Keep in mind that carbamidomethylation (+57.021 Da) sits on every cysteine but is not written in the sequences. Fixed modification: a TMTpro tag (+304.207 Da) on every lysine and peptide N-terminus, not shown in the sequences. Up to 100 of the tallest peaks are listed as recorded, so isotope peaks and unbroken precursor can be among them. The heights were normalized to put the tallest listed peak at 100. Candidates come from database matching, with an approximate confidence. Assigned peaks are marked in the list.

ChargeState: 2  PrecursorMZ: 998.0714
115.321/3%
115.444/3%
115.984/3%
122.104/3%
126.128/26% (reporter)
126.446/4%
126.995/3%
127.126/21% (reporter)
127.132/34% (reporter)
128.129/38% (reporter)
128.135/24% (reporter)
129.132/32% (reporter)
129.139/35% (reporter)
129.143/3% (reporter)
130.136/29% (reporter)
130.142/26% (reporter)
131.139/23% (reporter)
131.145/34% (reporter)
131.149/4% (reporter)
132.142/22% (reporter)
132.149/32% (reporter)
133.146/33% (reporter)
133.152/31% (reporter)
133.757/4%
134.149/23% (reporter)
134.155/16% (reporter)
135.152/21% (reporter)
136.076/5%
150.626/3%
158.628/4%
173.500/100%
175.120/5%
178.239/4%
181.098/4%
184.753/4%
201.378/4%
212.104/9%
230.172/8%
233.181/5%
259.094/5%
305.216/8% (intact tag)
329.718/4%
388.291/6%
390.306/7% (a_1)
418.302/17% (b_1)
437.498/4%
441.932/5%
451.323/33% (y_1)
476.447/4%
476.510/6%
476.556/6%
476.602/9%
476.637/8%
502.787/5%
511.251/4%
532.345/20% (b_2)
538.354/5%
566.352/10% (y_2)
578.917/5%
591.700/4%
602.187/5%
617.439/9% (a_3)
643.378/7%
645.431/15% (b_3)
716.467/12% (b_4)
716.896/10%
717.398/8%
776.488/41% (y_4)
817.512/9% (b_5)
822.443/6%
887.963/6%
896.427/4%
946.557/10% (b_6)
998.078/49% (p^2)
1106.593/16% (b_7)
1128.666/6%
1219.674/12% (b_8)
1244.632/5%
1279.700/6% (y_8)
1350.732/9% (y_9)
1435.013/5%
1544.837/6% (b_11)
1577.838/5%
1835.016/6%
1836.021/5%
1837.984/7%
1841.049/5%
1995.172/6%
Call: LNIATECLPLDK 99%
PTMs: only the fixed ones; Precursor error: -4.3 ppm; Matched intensity: 69%; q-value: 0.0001; From protein: tRNA methyltransferase 10 homolog C (Trmt10c, Q3UFY8); Location: 324-335; Observed mass: 1994.128 Da; Residues the ladder does not order: P9-L10

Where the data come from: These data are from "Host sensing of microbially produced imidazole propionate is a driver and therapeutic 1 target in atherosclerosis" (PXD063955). The origin of the sample is Mus musculus. The protease here was trypsin. MS instrument: Orbitrap Fusion | fragmentation: HCD.